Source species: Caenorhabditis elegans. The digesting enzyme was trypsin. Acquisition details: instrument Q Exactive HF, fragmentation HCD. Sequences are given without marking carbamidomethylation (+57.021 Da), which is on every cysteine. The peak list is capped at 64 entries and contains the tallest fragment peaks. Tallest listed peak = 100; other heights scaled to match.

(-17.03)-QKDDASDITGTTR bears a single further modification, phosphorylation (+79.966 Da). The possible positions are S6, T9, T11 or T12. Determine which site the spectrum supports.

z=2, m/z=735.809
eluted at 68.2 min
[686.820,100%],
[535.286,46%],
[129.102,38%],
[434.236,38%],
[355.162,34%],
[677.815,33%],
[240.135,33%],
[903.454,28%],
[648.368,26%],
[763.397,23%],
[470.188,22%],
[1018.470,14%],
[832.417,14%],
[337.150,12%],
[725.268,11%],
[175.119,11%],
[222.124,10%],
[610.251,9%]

Take y5 at 535.286, y6 at 648.368 and y7 at 763.397: this evidence fits S6 and not T9. The signal assigned to y4 at 434.236, y5 at 535.286 and y6 at 648.368 is compatible with S6 and not with T11. Judged by y4 at 434.236, y5 at 535.286 and y6 at 648.368, the fit is to S6 and not to T12. Site = S6; peptide = (-17.03)-QKDDAS(+79.97)DITGTTR.

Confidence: 99%
Ions assigned: 175.119: y1, 222.124: b2-H2O, 240.135: b2, 337.150: b3-H2O, 355.162: b3, 434.236: y4, 470.188: b4, 535.286: y5, 610.251: b6-H3PO4, 648.368: y6, 686.820: p-H3PO4^2, 763.397: y7, 832.417: y8-H3PO4, 903.454: y9-H3PO4